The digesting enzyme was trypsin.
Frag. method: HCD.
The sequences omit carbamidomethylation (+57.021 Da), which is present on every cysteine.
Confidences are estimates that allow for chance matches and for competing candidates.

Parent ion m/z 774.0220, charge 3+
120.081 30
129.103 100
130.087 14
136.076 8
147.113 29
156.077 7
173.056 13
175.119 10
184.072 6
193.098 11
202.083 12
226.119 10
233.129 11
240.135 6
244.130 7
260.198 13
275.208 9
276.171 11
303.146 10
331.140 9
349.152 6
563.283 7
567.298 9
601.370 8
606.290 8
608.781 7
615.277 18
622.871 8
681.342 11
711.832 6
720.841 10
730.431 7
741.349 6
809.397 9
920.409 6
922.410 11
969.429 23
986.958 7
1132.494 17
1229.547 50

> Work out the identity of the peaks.
147.113 y1, 260.198 y2, 567.298 y4, 681.342 y5, 809.397 y6, 969.429 y7, 1132.494 y8, 1229.547 y9, 615.277 y9++, 922.410 y14++, 202.083 b2, 349.152 b3, 606.290 b5, 129.103 y1-H2O, 130.087 y1-NH3, 184.072 b2-H2O, 331.140 b3-H2O, 244.130 int. DK, 276.171 int. FK, 120.081 imm. F, 136.076 imm. Y

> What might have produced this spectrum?
(carb)-GTFKEQNDKPYCQNCFLK
Estimated confidence: 99%

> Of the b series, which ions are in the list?
b2, b3 and b5.

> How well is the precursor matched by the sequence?
The computed m/z is 774.0210; the error is therefore +1.3 ppm.

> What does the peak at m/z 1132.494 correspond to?
m/z 1132.494 is assigned as y8, that is, the last 8 residues (YCQNCFLK), charge 1+.

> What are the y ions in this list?
y1, y2, y4, y5, y6, y7, y8, y9 and y14.